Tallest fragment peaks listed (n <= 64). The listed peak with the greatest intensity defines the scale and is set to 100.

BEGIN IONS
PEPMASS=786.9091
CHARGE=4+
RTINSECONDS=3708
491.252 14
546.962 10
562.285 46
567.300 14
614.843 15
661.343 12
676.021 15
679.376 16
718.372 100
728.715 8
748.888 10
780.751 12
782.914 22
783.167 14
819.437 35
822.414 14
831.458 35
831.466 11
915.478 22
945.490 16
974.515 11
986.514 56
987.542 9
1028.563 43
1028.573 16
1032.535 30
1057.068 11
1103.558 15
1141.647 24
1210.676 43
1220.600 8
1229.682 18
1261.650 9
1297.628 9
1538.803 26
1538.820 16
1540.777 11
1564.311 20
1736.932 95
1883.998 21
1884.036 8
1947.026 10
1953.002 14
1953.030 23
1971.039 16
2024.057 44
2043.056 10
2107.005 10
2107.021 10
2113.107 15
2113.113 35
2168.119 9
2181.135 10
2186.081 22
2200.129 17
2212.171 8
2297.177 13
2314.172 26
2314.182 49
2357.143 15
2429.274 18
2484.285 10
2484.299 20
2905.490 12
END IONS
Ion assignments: 491.25 y4; 562.29 y5 +A; 661.34 y6 +V; 718.37 y7 +G; 831.46 y8 +L; 945.49 y9 +N; 1032.54 y10 +S; 1103.56 y11 +A; 1261.65 y13 +SA; 1538.80 b14; 819.44 b15++ +V; 1736.93 b16 +V; 1884.00 b17 +F; 1971.04 b18 +S; 2113.11 b20 +AA; 1057.07 b20++; 2200.13 b21 +S; 2314.18 b22 +N; 2484.29 b24 +LG; 1953.03 b18-H2O; 2024.06 b19-H2O; 2297.18 b22-NH3
Putative peptide: IKPSTVHSAFQIDNVVFSAASNLGVADQTK [high, 90%]
PTMs: none
Molecular formula: C139H222N38O45
Monoisotopic mass: 3143.6251 Da
Precursor mass error: -5.7 ppm
Intensity explained: 48%
Bond coverage: 13 of 29
Source protein: T9SS C-terminal target domain-containing protein (D1632_13150, A0A3M7L997)
Species: Chryseobacterium nematophagum
Measured neutral mass: 3143.607 Da
Residues whose order the peaks leave open: I1-N14, D27-K30
Probably co-isolated: LAASEKSEVIISFPNSEGILEK [z=3] - 915.48 b9; 986.51 y9; 1028.56 b10; 1141.65 b11

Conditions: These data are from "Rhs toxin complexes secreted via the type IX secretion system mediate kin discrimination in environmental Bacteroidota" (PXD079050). Source organism: Chryseobacterium nematophagum. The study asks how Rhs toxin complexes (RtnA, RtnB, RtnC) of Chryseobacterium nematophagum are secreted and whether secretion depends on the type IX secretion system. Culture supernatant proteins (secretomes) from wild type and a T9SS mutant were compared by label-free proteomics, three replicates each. Enzyme: trypsin. Source instrument: timsTOF HT.